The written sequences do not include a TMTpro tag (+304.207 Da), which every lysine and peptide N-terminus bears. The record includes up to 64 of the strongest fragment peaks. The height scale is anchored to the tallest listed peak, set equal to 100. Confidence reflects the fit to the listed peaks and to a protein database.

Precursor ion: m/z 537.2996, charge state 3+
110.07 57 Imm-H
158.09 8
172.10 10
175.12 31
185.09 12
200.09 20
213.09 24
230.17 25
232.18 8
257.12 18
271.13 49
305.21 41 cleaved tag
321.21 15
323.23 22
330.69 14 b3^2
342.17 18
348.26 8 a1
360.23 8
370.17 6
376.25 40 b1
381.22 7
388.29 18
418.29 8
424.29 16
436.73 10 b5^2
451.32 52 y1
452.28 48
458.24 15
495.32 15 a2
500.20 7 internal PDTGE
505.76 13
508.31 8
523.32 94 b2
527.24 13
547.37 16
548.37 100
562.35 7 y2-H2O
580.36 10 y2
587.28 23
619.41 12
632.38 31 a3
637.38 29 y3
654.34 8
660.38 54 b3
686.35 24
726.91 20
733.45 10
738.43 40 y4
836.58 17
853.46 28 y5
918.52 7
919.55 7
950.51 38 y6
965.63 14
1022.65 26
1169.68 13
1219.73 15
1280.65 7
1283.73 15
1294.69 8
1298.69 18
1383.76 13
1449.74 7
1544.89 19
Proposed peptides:
1. AFHPDTGEK (almost certain, 99%)
PTMs: only the fixed ones | Elemental formula: C60[13C]14H114N14[15N]4O21 | Monoisotopic mass: 1608.8757 Da | Explained intensity: 41% | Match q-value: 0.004 | Measured neutral mass: 1608.877 Da | Termini: one end was not made by the enzyme

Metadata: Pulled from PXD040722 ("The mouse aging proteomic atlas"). The sample is from Mus musculus. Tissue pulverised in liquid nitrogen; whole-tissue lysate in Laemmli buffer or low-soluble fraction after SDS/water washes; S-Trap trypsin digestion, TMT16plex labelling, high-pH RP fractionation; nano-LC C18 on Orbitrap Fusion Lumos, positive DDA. The sample: strain: C57BL/6J; genotype: wild type; mixed in run: ages 6, 15, 24 and 30 months. The enzyme used for digestion was trypsin. Acquired on Orbitrap Fusion Lumos.